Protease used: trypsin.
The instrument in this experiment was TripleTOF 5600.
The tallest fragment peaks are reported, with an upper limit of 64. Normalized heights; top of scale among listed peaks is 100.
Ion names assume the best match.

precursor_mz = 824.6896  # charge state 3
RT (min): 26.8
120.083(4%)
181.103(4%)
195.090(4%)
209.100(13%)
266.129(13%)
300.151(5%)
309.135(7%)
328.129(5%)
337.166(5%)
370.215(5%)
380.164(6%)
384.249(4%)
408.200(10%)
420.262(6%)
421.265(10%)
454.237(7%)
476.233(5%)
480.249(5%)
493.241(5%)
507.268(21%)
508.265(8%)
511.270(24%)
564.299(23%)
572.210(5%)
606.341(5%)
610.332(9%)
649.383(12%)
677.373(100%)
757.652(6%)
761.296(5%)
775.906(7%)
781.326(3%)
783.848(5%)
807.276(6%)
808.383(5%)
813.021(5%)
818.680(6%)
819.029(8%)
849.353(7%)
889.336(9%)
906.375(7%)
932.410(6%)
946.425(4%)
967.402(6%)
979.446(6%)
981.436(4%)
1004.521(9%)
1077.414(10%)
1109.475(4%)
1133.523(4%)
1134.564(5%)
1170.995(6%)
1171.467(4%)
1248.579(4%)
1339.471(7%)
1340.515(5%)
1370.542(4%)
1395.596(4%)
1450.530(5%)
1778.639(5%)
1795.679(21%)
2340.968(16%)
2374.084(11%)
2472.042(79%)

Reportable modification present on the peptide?
Yes, this peptide carries oxidation on M14 and phosphorylation on S17.

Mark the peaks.
mz,ion
677.373,b8
2472.042,prec
511.270,y5
564.299,b7
507.268,b6
1795.679,y16
2340.968,b23
266.129,b3
209.100,b2
649.383,a8
408.200,b5
889.336,y8-NH3
610.332,y6
1004.521,b11
819.029,prec-NH3^3+
454.237,y4
849.353,y16-H3PO4^2+
906.375,y8
818.680,prec-H2O^3+
932.410,b19-H3PO4^2+
979.446,y10-H3PO4
1170.995,b23^2+
808.383,y8-H3PO4
300.151,y3-NH3
337.166,b4
783.848,b16^2+
1450.530,y13-H2O
1778.639,y16-NH3
1248.579,b13
1395.596,b14
195.090,internal HG
1370.542,y13-H3PO4

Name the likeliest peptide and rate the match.
AHGAAVGLPTEEDM[Oxidation]GNS[Phospho]EVGHNAL, firm, 99%

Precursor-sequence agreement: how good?
From the calculated m/z, 824.6881, an error of +1.8 ppm follows.

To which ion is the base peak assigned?
m/z 677.373 is labelled b8, which refers to the first 8 residues (AHGAAVGL), charge 1+.

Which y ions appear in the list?
y4, y5, y6, y8 and y16.

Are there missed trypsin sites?
The peptide contains none.